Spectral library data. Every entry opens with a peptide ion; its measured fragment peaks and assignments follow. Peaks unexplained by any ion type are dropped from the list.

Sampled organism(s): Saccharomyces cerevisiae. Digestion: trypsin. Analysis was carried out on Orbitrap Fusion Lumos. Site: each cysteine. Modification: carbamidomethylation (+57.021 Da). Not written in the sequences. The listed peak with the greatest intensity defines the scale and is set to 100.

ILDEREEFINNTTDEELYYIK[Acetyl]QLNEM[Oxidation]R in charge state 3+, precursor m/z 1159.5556
175.1189 26 y1
242.1500 14 QL internal
258.1560 17 y2-CH4SO
299.1715 22 K[Acetyl]Q internal
322.1548 23 y2
374.1195 12 DEE internal
412.2550 16 IK[Acetyl]Q internal
451.1971 34 y3
475.1679 15 TDEE internal
488.7471 19 y7^2
501.2417 40 y4-CH4SO
565.2401 84 y4
614.3257 27 y5-CH4SO
678.3239 44 y5
728.8569 12 b12-H2O^2
742.3850 35 y6-CH4SO
806.3820 78 y6
885.4310 30 b7
912.4899 58 y7-CH4SO
966.4320 18 b16-NH3^2
966.9348 24 b16-NH3^2 13C
976.4880 100 y7
1022.4747 12 b17-H2O^2
1025.5741 40 y8-CH4SO
1032.4985 39 b8
1089.5726 57 y8
1117.5903 18 a9
1145.5835 72 b9
1188.6382 57 y9-CH4SO
1252.6364 88 y9
1259.6295 36 b10
1351.6964 27 y10-CH4SO
1352.7046 30 y10-CH4SO 13C
1373.6682 26 b11
1415.6982 43 y10
1416.7017 46 y10 13C
1464.7800 15 y11-CH4SO
1465.7902 16 y11-CH4SO 13C
1474.7175 22 b12
1475.7164 23 b12 13C
1528.7822 12 y11
1690.7896 17 b14
Estimated confidence: probable

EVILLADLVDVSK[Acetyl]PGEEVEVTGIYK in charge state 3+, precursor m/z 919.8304
155.0813 2 PG internal
201.1230 8 a2
227.1749 3 IL internal
229.1179 11 b2
240.1339 6 SK[Acetyl]-H2O internal
258.1446 3 SK[Acetyl] internal
284.1237 8 PGE internal
300.1550 3 LAD internal
310.1759 9 y2
324.1914 4 b3-H2O
328.1865 3 DLV internal
342.2018 14 b3
413.1663 10 PGEE internal
413.2387 5 LLAD internal
427.2909 2 a4
437.2755 6 b4-H2O
443.2132 3 DLVD internal
454.2293 3 K[Acetyl]PGE internal
455.2860 13 b4
480.2812 5 y4
512.2349 5 PGEEV internal
550.3597 6 b5-H2O
568.3699 6 b5
581.3289 10 y5
639.4068 8 b6
641.2779 5 PGEEVE internal
660.8373 40 y12^2
680.3972 7 y6
745.8893 5 y13^2
746.3914 6 y13^2 13C
754.4341 13 b7
809.4397 12 y7
849.5089 3 b8-H2O
867.5177 14 b8
908.5086 10 y8
966.5869 11 b9
1037.5502 9 y9
1081.6138 10 b10
1166.5909 4 y10
1180.6812 5 b11
1223.6144 12 y11
1302.6561 4 y12-H2O
1320.6669 100 y12
1490.7743 4 y13
1577.8047 6 y14
1791.9026 3 y16
Estimated confidence: probable

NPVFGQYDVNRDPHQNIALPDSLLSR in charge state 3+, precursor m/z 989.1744
175.1189 4 y1
184.1080 3 a2
195.0764 3 b2-NH3
212.1029 12 b2
235.1189 13 PH internal
293.1607 8 b3-H2O
294.1448 16 b3-NH3
311.1714 30 b3
363.1776 5 PHQ internal
441.2134 5 b4-NH3
458.2399 9 b4
477.2206 4 PHQN internal
575.3513 27 y5
590.3047 6 PHQNI internal
661.3421 5 PHQNIA internal
732.4020 9 y13^2
771.9233 5 y14-H2O^2
772.4174 8 y14-NH3^2
780.9285 85 y14^2
787.4307 38 y7
806.3856 4 b7
820.3843 6 b14^2
884.4139 7 b15^2
900.5148 15 y8
918.8033 3 y24^3
941.4360 8 b16^2
951.1543 9 y25^3
971.5522 42 y9
973.5142 6 y17^2
983.1661 6 prec-H2O^3
983.4960 28 prec-NH3^3
997.9766 8 b17^2
1023.0481 14 y18^2
1033.4972 7 b18^2
1080.5614 11 y19^2
1084.6361 12 y10
1090.0376 7 b19^2
1162.0929 19 y20^2
1198.6790 25 y11
1217.6125 5 y21-NH3^2
1226.1224 8 y21^2
1246.1218 7 y22-NH3^2
1254.6332 59 y22^2
1309.7134 6 y12-NH3
1319.6565 9 y23-NH3^2
1326.7374 21 y12
1328.1671 74 y23^2
1377.7007 11 y24^2
1388.6244 12 b12-NH3
1405.6495 100 b12
1560.8488 13 y14
Estimated confidence: probable

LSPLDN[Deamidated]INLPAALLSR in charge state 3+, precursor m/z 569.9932
169.0972 3 PA internal
173.1286 5 a2
175.1189 9 y1
201.1234 8 b2
228.1344 2 IN internal
240.1343 3 PAA internal
262.1508 3 y2
326.1714 3 PLD internal
364.2268 41 y7^2
375.2353 9 y3
441.1979 10 PLDN[Deamidated] internal
458.1877 2 DN[Deamidated]IN internal
488.3190 8 y4
526.2872 4 b5
542.3333 3 y5-NH3
554.2816 5 PLDN[Deamidated]I internal
559.3563 18 y5
623.3038 3 b6-H2O
630.3929 20 y6
641.3137 5 b6
668.3248 14 PLDN[Deamidated]IN internal
727.4457 100 y7
736.3869 2 b7-H2O
754.3970 4 b7
754.4279 3 y14^2
840.5290 5 y8
850.4305 4 b8-H2O
851.4175 3 b8-NH3
868.4402 16 b8
954.5721 6 y9
981.5239 3 b9
Estimated confidence: confident